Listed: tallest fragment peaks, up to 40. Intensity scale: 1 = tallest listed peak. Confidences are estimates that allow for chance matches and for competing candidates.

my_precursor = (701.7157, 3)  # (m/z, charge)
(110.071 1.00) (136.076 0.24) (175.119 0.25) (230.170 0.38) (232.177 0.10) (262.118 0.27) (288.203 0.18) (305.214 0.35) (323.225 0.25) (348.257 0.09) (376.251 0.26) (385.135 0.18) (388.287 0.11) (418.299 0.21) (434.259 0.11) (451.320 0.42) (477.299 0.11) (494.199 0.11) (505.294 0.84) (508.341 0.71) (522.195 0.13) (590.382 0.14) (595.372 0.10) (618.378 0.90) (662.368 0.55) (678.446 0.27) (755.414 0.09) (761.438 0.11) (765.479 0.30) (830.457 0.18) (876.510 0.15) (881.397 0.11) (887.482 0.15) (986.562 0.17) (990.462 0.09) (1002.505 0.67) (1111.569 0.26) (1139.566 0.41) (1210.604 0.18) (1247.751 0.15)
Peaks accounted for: 451.320 = y1, 508.341 = y2, 678.446 = y4, 765.479 = y5, 376.251 = b1, 505.294 = b2, 618.378 = b3, 830.457 = b5, 887.482 = b6, 1002.505 = b7, 1139.566 = b8, 1210.604 = b9, 876.510 = y6-17, 348.257 = a1, 477.299 = a2, 590.382 = a3, 1111.569 = a8, 385.135 = PN(deam)GD internal, 522.195 = PN(deam)GDH internal, 110.071 = immonium H, 305.214 = cleaved tag
Proposed peptides:
1. (tmtpro)-AELPN(deam)GDHAQSGLGK(tmtpro) (confidence 0.95)
Chemical formula: C78[13C]14H149N21[15N]4O30
Precursor mass error: -0.0 ppm
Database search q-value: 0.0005

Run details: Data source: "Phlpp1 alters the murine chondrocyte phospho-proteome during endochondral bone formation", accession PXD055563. In terms of species, the sample is from Mus musculus. Sample conditions: material: chondrocytes; extract: total protein (unenriched); fraction: 08. Digestion: trypsin. The spectra were recorded on Orbitrap Fusion Lumos.